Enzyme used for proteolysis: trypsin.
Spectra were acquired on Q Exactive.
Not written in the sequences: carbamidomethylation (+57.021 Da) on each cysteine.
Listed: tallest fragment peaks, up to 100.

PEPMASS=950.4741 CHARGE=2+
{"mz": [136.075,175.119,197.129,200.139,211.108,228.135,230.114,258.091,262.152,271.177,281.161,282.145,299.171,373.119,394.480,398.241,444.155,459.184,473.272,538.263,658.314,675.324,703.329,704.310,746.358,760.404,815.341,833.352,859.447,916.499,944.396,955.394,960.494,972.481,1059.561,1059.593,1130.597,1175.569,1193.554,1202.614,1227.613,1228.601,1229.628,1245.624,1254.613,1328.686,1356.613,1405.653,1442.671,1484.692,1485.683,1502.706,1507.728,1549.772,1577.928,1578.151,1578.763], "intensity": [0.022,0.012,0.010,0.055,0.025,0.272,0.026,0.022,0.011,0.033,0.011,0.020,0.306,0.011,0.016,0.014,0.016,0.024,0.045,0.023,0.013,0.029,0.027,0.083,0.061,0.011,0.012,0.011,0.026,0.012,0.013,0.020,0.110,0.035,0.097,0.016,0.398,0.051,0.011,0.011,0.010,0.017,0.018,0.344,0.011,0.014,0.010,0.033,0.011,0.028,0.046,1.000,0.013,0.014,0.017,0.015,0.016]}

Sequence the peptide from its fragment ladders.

Charge 2+ and m/z 950.4741 put the neutral mass of the precursor at 1898.934 Da.

y ladder from the C-terminus, baseline water + proton = 19.018:
y1 175.119: +156.101 = R
y2 262.152: +87.033 = S
y4 538.263: +276.111 = a gap that fits E + F (order open)
y5 675.324: +137.061 = H
y6 746.358: +71.034 = A
y7 859.447: +113.089 = L/I
y8 960.494: +101.047 = T
y9 1059.561: +99.067 = V
y10 1130.597: +71.036 = A
y11 1245.624: +115.027 = possibly D
y12 1405.653: +160.029 = C(+57.02)
y13 1502.706: +97.053 = P
How far from the last y ion to MH+? 397.23 = a gap, left open

b ions: N-terminus first, starting mass one proton (1.007):
b2 228.135: +227.128 = a gap that fits A + R, or L/I + N, or Q + V (order open)
b3 299.171: +71.036 = A
b4 398.241: +99.070 = V

Sequence with mass gaps: <227.128>AVPC<115.027>AVTLAH<276.111>SR. Mass does not tell L from I, so L stands for either.

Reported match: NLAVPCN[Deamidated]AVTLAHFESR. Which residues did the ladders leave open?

Gap 227.128 -> NL (227.127)
Gap 115.027 -> N[Deamidated] (115.027)
Gap 276.111 -> FE (276.111)
Calculated mass 1898.931 Da; observed 1898.934 Da.

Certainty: 0.99
Peak annotations: y(1) (175.119); VP internal (197.129); a(2) (200.139); b(2)-NH3 (211.108); b(2) (228.135); PC internal (258.091); y(2) (262.152); a(3) (271.177); b(3)-H2O (281.161); b(3)-NH3 (282.145); b(3) (299.171); PCN[Deamidated] internal (373.119); b(4) (398.241); PCN[Deamidated]A internal (444.155); y(4) (538.263); y(5) (675.324); y(12)++ (703.329); y(6) (746.358); y(7) (859.447); y(8) (960.494); y(9) (1059.561); y(10) (1130.597); y(11)-H2O (1227.613); y(11)-NH3 (1228.601); y(11) (1245.624); y(12) (1405.653); y(13)-H2O (1484.692); y(13)-NH3 (1485.683); y(13) (1502.706)